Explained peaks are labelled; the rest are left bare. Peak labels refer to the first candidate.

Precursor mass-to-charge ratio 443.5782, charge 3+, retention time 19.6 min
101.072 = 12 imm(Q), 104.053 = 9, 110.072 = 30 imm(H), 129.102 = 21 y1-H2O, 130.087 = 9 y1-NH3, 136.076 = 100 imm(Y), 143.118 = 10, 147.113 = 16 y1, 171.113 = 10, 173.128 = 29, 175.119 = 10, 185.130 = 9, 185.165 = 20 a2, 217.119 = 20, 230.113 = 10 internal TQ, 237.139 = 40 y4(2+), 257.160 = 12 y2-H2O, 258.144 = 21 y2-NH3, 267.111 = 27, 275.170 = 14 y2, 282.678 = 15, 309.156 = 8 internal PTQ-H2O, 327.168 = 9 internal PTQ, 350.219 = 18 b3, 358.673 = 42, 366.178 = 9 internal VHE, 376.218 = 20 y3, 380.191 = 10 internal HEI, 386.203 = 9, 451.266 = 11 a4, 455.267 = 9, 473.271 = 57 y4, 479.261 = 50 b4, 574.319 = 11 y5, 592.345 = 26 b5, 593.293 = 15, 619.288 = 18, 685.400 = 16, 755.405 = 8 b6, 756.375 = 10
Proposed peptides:
  IVHEIYTPTQK | confident
Molecular formula: C61H97N15O18 | Calculated mass: 1327.7136 Da | Mass error: -0.6 ppm | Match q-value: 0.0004

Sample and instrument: Digestion of the proteins employed trypsin. These are HCD spectra acquired on Q Exactive HF.